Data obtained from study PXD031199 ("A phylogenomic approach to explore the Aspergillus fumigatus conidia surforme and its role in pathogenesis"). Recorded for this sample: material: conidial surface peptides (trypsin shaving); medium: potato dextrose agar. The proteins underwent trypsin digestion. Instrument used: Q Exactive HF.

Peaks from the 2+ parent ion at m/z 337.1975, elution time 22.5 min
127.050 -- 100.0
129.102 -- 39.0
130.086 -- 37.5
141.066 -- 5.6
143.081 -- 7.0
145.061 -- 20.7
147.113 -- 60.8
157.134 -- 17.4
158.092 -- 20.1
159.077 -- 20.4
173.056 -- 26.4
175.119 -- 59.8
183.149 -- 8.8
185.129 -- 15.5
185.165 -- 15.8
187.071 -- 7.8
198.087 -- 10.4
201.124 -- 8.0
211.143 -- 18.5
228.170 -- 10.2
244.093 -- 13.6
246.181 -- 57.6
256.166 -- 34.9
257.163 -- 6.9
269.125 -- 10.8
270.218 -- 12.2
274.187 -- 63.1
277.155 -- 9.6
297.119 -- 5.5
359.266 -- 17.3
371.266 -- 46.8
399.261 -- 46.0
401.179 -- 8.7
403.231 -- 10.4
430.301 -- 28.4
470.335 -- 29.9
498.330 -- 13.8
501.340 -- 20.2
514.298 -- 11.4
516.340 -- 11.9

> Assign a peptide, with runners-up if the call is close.
* GDAAIVK, near certain, 99%

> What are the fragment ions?
y1 = 147.11, y2 = 246.18, y3 = 359.27, y4 = 430.30, y5 = 501.34, b2 = 173.06, b3 = 244.09, y1-H2O = 129.10, y1-NH3 = 130.09, y2-H2O = 228.17, b4-H2O = 297.12, a2 = 145.06, internal-AAI = 256.17

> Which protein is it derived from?
Elongation factor 1-alpha (An18g04840, A0A3F3RY70, Aspergillus niger), residues 396 to 402 (other genes whose proteins hold it: 12).

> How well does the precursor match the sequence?
The error is -0.3 ppm, given a calculated m/z of 337.1976.